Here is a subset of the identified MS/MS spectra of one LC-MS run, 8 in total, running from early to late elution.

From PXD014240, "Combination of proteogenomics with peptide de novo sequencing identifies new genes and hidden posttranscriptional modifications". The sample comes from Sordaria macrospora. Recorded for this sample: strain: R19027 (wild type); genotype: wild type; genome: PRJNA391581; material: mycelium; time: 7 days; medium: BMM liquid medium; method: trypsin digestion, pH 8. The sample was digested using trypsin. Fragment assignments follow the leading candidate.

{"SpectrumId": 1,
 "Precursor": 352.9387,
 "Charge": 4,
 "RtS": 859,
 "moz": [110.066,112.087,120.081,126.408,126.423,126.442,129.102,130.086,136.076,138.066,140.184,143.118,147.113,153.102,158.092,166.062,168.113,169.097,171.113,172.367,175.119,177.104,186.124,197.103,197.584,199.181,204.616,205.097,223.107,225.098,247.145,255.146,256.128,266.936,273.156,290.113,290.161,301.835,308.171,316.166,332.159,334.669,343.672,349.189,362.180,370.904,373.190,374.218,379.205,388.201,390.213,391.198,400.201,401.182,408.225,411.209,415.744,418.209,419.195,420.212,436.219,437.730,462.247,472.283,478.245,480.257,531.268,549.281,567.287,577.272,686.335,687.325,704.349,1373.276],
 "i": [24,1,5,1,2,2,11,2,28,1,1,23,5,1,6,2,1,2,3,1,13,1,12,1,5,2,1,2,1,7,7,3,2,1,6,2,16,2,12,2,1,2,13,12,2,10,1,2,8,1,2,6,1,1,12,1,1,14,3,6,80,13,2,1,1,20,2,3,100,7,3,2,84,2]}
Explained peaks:
| m/z | ion |
|---|---|
| 567.287 | y5 |
| 704.349 | y6 |
| 436.219 | b4 |
| 136.076 | imm Y |
| 143.118 | int. GI-CO |
| 480.257 | y4 |
| 418.209 | b4-H2O |
| 343.672 | y6-H2O^2 |
| 437.730 | y8^2 |
| 175.119 | y1 |
| 308.171 | int. GIH |
| 186.124 | b2 |
| 408.225 | a4 |
| 379.205 | y3 |
| 225.098 | int. HS |
| 158.092 | y1-NH3 |
| 273.156 | b3 |
| 120.081 | imm F |
| 255.146 | b3-H2O |
| 549.281 | y5-H2O |
| 686.335 | y6-H2O |
| 171.113 | int. GI |
| 419.195 | b4-NH3 |
| 169.097 | b2-NH3 |
| 256.128 | b3-NH3 |
| 687.325 | y6-NH3 |
| 362.180 | y3-NH3 |
| 205.097 | int. GF |
| 462.247 | y4-H2O |
| 177.104 | int. GF-CO |
| 112.087 | imm R-NH3 |
| 168.113 | b2-H2O |
| 197.103 | int. HS-CO |
Peptide: KGSYVGIHSTGFR (99%)
Elemental formula: C63H97N19O18

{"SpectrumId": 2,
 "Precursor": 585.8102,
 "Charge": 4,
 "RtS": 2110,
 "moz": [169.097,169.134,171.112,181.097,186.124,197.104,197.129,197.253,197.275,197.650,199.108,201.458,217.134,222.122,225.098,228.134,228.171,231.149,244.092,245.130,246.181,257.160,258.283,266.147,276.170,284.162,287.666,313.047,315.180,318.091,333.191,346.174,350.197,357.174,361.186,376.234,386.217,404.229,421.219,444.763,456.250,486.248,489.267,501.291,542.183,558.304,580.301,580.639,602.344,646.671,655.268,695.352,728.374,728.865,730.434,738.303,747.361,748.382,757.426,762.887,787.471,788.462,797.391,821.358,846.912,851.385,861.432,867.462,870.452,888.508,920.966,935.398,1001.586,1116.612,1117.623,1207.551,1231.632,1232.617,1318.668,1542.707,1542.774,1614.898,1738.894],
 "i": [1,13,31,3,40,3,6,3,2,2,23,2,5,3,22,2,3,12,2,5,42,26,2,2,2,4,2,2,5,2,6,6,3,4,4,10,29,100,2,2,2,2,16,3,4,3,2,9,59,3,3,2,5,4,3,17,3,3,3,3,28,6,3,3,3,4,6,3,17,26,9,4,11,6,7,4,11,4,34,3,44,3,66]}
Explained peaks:
| m/z | ion |
|---|---|
| 404.229 | b4 |
| 1738.894 | b17 |
| 602.344 | y5 |
| 1542.774 | y14 |
| 246.181 | y2 |
| 186.124 | int. GK |
| 1318.668 | y12 |
| 171.112 | int. PT-CO |
| 386.217 | b4-H2O |
| 787.471 | y7 |
| 257.160 | b3 |
| 888.508 | y8 |
| 199.108 | int. PT |
| 225.098 | int. SH |
| 489.267 | y4 |
| 169.134 | int. PV-CO |
| 1231.632 | y11 |
| 1001.586 | y9 |
| 376.234 | a4 |
| 1117.623 | y10+i |
| 346.174 | int. FPT |
| 333.191 | int. GKF |
| 1116.612 | y10 |
| 197.129 | int. PV |
| 861.432 | b17-NH3^2 |
| 245.130 | int. FP |
| 728.374 | y13^2 |
| 217.134 | int. FP-CO |
| 284.162 | int. PVS |
| 357.174 | int. LNE |
| 1207.551 | b12-NH3 |
| 197.104 | int. SH-CO |
| 797.391 | b16-NH3^2 |
| 501.291 | b5 |
| 228.171 | y2-H2O |
| 867.462 | b9-H2O |
| 730.434 | y6 |
| 181.097 | int. PT-H2O |
| 762.887 | y14-H2O^2 |
| 350.197 | b7^2 |
| 276.170 | int. KF |
| 318.091 | int. SDD |
| 444.763 | y8^2 |
| 695.352 | y19^3 |
| 580.301 | b17^3 |
| 228.134 | int. LN |
| 244.092 | int. NE |
| 421.219 | int. PVSH |
| 266.147 | int. PVS-H2O |
Peptide: AGKFPTPVSHSDDLTGKLNEVK (99%)
Elemental formula: C103H166N28O34

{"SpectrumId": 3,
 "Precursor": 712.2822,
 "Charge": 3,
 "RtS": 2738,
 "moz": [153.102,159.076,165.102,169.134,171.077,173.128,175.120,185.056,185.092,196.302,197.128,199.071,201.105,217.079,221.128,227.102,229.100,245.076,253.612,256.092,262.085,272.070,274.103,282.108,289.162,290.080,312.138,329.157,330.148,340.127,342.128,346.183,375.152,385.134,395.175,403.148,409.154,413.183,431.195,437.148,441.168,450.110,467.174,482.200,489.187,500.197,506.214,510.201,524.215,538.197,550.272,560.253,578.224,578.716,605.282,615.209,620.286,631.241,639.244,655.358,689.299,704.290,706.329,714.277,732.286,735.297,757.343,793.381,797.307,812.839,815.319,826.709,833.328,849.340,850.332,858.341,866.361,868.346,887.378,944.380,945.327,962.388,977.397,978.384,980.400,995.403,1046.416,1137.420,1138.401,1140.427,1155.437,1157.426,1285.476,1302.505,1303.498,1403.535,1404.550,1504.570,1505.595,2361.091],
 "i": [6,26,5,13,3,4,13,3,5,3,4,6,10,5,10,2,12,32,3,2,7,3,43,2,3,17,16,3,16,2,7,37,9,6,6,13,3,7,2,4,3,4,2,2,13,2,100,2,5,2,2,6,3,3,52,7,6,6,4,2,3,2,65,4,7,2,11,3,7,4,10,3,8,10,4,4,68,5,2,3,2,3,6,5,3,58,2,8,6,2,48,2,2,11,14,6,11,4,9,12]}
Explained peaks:
| m/z | ion |
|---|---|
| 506.214 | y4 |
| 866.361 | y7 |
| 706.329 | y6 |
| 995.403 | y8 |
| 605.282 | y5 |
| 1155.437 | y9 |
| 274.103 | b3 |
| 346.183 | y3 |
| 245.076 | int. DE |
| 159.076 | b2 |
| 290.080 | int. C[Carbamidomethyl]E |
| 330.148 | int. PMT |
| 312.138 | int. PMT-H2O |
| 1303.498 | y10+i |
| 403.148 | b4 |
| 489.187 | y4-NH3 |
| 175.120 | y1 |
| 229.100 | int. PM |
| 1302.505 | y10 |
| 201.105 | int. PM-CO |
| 849.340 | y7-NH3 |
| 815.319 | b8-H2O |
| 375.152 | a4 |
| 833.328 | b8 |
| 1137.420 | y9-H2O |
| 342.128 | int. DEP |
| 732.286 | b7 |
| 262.085 | int. C[Carbamidomethyl]T |
| 385.134 | b4-H2O |
| 1138.401 | y9-NH3 |
| 1403.535 | y11 |
| 977.397 | y8-H2O |
| 631.241 | b6 |
| 978.384 | y8-NH3 |
| 437.148 | int. FC[Carbamidomethyl]E |
| 450.110 | int. C[Carbamidomethyl]EC[Carbamidomethyl] |
| 714.277 | b7-H2O |
| 858.341 | y14-NH3^2 |
| 409.154 | int. TFC[Carbamidomethyl] |
| 253.612 | y4^2 |
| 980.400 | b9 |
| 578.224 | y9^2 |
| 689.299 | y6-NH3 |
| 289.162 | y2 |
| 329.157 | y3-NH3 |
| 962.388 | b9-H2O |
| 272.070 | int. C[Carbamidomethyl]E-H2O |
| 1285.476 | y10-NH3 |
| 1140.427 | b10 |
| 431.195 | int. PMTT |
| 510.201 | int. TTFC[Carbamidomethyl] |
| 538.197 | int. TFC[Carbamidomethyl]E |
| 500.197 | b5 |
| 256.092 | b3-H2O |
| 227.102 | int. EP |
| 704.290 | a7 |
Peptide: SADEPMTTFC[Carbamidomethyl]EC[Carbamidomethyl]TVC[Carbamidomethyl]GNR (99%)
Elemental formula: C83H131N25O33S4

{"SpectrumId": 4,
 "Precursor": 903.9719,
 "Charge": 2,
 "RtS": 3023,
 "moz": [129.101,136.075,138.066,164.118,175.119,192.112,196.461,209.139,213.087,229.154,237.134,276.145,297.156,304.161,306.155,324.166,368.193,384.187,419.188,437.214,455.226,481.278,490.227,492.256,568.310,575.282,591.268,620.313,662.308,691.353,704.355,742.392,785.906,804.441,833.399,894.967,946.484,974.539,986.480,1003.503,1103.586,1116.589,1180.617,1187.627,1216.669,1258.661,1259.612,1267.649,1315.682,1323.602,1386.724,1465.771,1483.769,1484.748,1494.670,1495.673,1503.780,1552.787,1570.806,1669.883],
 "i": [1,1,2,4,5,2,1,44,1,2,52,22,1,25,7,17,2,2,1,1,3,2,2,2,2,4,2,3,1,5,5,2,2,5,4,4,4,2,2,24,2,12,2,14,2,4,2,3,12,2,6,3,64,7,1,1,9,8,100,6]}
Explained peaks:
| m/z | ion |
|---|---|
| 1570.806 | y16 |
| 1483.769 | y15 |
| 237.134 | b2 |
| 209.139 | a2 |
| 304.161 | y2 |
| 1003.503 | y9 |
| 324.166 | b3 |
| 1187.627 | y11 |
| 1116.589 | y10 |
| 1315.682 | y13 |
| 1503.780 | b16 |
| 1552.787 | y16-H2O |
| 306.155 | b3-H2O |
| 1386.724 | y14 |
| 1669.883 | y17 |
| 704.355 | y6 |
| 691.353 | b8 |
| 804.441 | b9 |
| 175.119 | y1 |
| 1258.661 | y12 |
| 833.399 | y7 |
| 946.484 | y8 |
| 894.967 | precursor-H2O^2 |
| 620.313 | b7 |
| 1465.771 | y15-H2O |
| 591.268 | y5 |
| 785.906 | y16^2 |
| 742.392 | y15^2 |
| 1103.586 | b12 |
| 492.256 | b5 |
| 368.193 | int. PAGAA |
| 974.539 | b11 |
| 1216.669 | b13 |
| 481.278 | int. PAGAAI |
| 490.227 | y4 |
| 986.480 | y9-NH3 |
| 297.156 | int. PAGA |
| 419.188 | y3 |
Peptide: HVSPAGAAIGLELTADER (99%)
Elemental formula: C77H127N23O27

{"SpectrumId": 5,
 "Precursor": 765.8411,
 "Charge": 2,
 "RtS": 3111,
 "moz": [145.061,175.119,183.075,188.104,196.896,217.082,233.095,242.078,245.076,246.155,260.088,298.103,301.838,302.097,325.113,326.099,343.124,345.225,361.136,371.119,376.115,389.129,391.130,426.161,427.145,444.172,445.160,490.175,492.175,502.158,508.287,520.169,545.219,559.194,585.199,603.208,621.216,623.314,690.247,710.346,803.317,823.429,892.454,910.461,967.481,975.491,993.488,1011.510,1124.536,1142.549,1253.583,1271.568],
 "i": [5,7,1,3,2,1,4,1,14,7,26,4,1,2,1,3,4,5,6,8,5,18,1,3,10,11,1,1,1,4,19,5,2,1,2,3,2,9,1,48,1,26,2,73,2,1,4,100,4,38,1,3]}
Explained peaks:
| m/z | ion |
|---|---|
| 1011.510 | y9 |
| 910.461 | y8 |
| 710.346 | y6 |
| 1142.549 | y10 |
| 823.429 | y7 |
| 260.088 | b3 |
| 508.287 | y4 |
| 389.129 | b4 |
| 245.076 | int. DE |
| 623.314 | y5 |
| 371.119 | b4-H2O |
| 246.155 | y2 |
| 175.119 | y1 |
| 361.136 | a4 |
| 376.115 | int. DEM |
| 520.169 | b5 |
| 345.225 | y3 |
| 145.061 | b2 |
| 1124.536 | y10-H2O |
| 502.158 | b5-H2O |
| 233.095 | int. MT |
| 603.208 | b6-H2O |
| 302.097 | int. GDE |
| 892.454 | y8-H2O |
| 621.216 | b6 |
| 1253.583 | y11-H2O |
| 242.078 | b3-H2O |
| 217.082 | int. DE-CO |
| 492.175 | a5 |
| 803.317 | b8-H2O |
Peptide: SGDEMTSLSDYVAR (99%)
Elemental formula: C62H99N17O26S

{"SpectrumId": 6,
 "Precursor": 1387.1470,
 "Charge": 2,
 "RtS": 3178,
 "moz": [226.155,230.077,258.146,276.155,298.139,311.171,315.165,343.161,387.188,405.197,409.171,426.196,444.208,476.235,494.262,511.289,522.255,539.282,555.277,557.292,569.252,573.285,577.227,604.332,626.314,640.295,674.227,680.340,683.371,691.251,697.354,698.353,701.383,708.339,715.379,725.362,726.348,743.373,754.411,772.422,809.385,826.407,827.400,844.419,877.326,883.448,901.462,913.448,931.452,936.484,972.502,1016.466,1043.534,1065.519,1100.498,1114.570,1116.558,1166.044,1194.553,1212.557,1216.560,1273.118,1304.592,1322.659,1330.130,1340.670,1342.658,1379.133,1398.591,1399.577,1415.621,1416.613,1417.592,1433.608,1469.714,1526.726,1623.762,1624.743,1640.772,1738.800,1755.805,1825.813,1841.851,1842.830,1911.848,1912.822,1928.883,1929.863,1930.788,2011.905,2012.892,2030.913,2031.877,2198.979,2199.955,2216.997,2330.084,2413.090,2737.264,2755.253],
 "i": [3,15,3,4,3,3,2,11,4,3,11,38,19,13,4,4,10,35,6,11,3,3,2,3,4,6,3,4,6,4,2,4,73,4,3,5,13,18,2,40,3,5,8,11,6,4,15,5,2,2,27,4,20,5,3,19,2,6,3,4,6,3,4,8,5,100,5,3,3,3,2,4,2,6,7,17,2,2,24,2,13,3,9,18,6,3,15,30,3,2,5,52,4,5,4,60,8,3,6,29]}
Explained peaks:
| m/z | ion |
|---|---|
| 1340.670 | y13 |
| 701.383 | y6 |
| 2216.997 | y21 |
| 2030.913 | y20 |
| 772.422 | y7 |
| 426.196 | b4-H2O |
| 539.282 | b5-H2O |
| 1929.863 | y19 |
| 972.502 | y9 |
| 1640.772 | y16 |
| 1043.534 | y10 |
| 444.208 | b4 |
| 1114.570 | y11 |
| 1842.830 | y18 |
| 743.373 | b6 |
| 1526.726 | y15 |
| 230.077 | b2 |
| 901.462 | y8 |
| 726.348 | b6-NH3 |
| 476.235 | y4 |
| 1755.805 | y17 |
| 844.419 | b7 |
| 557.292 | b5 |
| 343.161 | b3 |
| 1322.659 | y13-H2O |
| 2330.084 | y22 |
| 827.400 | b7-NH3 |
| 1469.714 | y14 |
| 1433.608 | b13 |
| 1911.848 | y19-H2O |
| 683.371 | y6-H2O |
| 555.277 | int. PKAEE |
| 2012.892 | y20-H2O |
| 826.407 | b7-H2O |
| 913.448 | b8-H2O |
| 2198.979 | y21-H2O |
| 725.362 | b6-H2O |
| 387.188 | y3-H2O |
| 276.155 | y2 |
| 2199.955 | y21-NH3 |
| 883.448 | y8-H2O |
| 1825.813 | y18-NH3 |
| 405.197 | y3 |
| 715.379 | a6 |
| 226.155 | int. PK |
| 1100.498 | y21-NH3^2 |
| 569.252 | int. PEAAAE |
| 604.332 | y5 |
| 298.139 | int. PEA |
| 258.146 | y2-H2O |
| 1912.822 | y19-NH3 |
| 2413.090 | y23-H2O |
| 315.165 | a3 |
| 754.411 | y7-H2O |
| 931.452 | b8 |
| 1415.621 | b13-H2O |
| 1623.762 | y16-NH3 |
Peptide: DNLTLWTSSDNGEPEAAAEAPKAEEK (99%)
Elemental formula: C117H181N31O47

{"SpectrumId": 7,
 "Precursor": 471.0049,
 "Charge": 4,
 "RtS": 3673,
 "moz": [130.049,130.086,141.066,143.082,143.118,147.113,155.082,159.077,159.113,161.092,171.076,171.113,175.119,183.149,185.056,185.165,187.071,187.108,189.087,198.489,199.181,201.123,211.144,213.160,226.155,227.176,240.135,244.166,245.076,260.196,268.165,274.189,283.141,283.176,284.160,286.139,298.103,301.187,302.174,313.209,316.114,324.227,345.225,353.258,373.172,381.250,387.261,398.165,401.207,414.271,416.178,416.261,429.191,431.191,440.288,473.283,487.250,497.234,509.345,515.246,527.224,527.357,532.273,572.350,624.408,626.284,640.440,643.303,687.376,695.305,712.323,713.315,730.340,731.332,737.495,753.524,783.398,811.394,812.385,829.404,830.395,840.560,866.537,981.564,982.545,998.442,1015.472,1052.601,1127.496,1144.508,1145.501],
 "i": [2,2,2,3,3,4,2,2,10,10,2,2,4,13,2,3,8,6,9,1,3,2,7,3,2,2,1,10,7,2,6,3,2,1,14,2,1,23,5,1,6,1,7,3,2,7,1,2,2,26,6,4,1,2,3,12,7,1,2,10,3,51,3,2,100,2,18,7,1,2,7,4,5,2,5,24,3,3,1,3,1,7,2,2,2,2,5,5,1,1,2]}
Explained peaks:
| m/z | ion |
|---|---|
| 624.408 | y6 |
| 527.357 | y5 |
| 414.271 | y4 |
| 301.187 | y3 |
| 284.160 | y3-NH3 |
| 183.149 | int. LP-CO |
| 244.166 | y2 |
| 159.113 | int. SV-CO |
| 515.246 | b5 |
| 187.071 | int. AD |
| 712.323 | b7-H2O |
| 211.144 | int. LP |
| 643.303 | b6 |
| 245.076 | int. DE |
| 381.250 | int. PIIG |
| 487.250 | a5 |
| 316.114 | int. ADE |
| 416.178 | b4 |
| 187.108 | int. SV |
| 268.165 | int. IGP |
| 730.340 | b7 |
| 1015.472 | b10 |
| 1052.601 | y10 |
| 737.495 | y7 |
| 147.113 | y1 |
| 713.315 | b7-NH3 |
| 829.404 | b8 |
| 199.181 | int. II-CO |
| 811.394 | b8-H2O |
| 143.118 | int. VA-CO |
| 155.082 | int. GP |
| 226.155 | y2-H2O |
| 866.537 | y8 |
| 159.077 | int. AD-CO |
| 130.086 | y1-NH3 |
| 981.564 | y9 |
| 626.284 | b6-NH3 |
| 998.442 | b10-NH3 |
| 373.172 | int. SVAD |
| 227.176 | int. II |
| 171.113 | int. VA |
| 283.141 | b3-H2O |
| 398.165 | b4-H2O |
| 286.139 | int. VAD |
| 298.103 | int. ADE-H2O |
| 1144.508 | b11 |
| 283.176 | y3-H2O |
| 497.234 | b5-H2O |
| 324.227 | int. LPI |
| 1127.496 | b11-NH3 |
| 812.385 | b8-NH3 |
Peptide: GDKDVQSVADELPIIGPK (99%)
Elemental formula: C82H137N21O29

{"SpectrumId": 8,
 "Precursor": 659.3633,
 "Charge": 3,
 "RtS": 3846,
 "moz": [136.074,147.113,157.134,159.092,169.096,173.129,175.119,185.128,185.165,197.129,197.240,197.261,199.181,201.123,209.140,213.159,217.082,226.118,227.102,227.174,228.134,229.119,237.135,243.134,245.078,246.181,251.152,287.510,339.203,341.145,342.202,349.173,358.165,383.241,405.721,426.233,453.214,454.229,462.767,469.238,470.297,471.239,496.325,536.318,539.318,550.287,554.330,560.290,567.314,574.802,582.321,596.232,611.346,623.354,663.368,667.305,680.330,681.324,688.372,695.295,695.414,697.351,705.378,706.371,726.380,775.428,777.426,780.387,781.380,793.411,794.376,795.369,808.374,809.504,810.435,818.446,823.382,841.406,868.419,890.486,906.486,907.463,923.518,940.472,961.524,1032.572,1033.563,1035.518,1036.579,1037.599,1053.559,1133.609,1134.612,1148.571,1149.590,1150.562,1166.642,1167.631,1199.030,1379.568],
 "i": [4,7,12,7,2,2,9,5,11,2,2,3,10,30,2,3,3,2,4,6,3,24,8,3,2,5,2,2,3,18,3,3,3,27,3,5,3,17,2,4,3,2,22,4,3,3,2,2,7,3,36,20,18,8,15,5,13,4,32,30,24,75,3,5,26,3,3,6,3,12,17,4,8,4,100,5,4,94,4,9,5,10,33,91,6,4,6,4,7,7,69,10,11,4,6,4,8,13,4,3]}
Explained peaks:
| m/z | ion |
|---|---|
| 810.435 | b7 |
| 841.406 | y7 |
| 940.472 | y8 |
| 697.351 | b6 |
| 1053.559 | y9 |
| 923.518 | b8 |
| 201.123 | a2 |
| 383.241 | y3 |
| 726.380 | y6 |
| 229.119 | b2 |
| 496.325 | y4 |
| 341.145 | int. PEN |
| 611.346 | y5 |
| 454.229 | int. PENI |
| 680.330 | b6-NH3 |
| 793.411 | b7-NH3 |
| 185.165 | int. LV-CO |
| 199.181 | int. IL-CO |
| 1166.642 | y10 |
| 237.135 | int. HV |
| 567.314 | int. PENIL |
| 147.113 | y1 |
| 227.174 | int. IL |
| 246.181 | y2 |
| 906.486 | b8-NH3 |
| 469.238 | int. KPEN |
| 227.102 | int. PE |
| 213.159 | int. LV |
| 405.721 | b7^2 |
| 339.203 | b3-H2O |
| 228.134 | int. NI |
| 209.140 | int. HV-CO |
| 251.152 | int. LH |
Peptide: DIKPENILLVDDDLHVK (99%)
Elemental formula: C88H146N22O29